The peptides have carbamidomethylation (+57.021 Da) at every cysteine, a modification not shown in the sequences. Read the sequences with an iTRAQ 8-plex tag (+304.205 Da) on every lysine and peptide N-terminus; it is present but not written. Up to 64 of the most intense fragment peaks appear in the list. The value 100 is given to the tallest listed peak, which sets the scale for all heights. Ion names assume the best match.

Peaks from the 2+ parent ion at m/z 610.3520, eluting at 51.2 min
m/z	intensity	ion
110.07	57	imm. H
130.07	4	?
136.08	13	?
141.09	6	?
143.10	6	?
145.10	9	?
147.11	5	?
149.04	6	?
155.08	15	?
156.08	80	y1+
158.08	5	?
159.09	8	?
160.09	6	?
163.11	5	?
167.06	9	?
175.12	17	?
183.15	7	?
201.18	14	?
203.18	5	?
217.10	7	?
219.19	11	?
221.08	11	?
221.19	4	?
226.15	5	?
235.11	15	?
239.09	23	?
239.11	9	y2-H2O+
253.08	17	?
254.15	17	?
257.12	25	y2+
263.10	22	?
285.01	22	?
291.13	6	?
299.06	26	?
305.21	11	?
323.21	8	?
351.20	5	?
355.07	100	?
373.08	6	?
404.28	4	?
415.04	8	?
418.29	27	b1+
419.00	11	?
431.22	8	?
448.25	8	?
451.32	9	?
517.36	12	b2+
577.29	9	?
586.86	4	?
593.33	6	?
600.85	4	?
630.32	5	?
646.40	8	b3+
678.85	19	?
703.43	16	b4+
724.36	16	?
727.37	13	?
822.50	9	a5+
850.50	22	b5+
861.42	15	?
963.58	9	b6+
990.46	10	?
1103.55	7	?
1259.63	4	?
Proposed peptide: LVEGFLTH [99%]
Elemental formula: C50[13C]7H90N13[15N]O15
Mass error: -1.7 ppm
Intensity explained: 31%
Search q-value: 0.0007
Order not fixed by the main ion series: none

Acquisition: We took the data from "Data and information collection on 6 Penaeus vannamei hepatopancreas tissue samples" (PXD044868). Sample organism: Penaeus vannamei. Experimental condition: material: hepatopancreas; treatment: white spot syndrome virus infection; time: 12 h post infection. The protein sample was treated with trypsin for digestion. Instrument for these spectra: Q Exactive HF.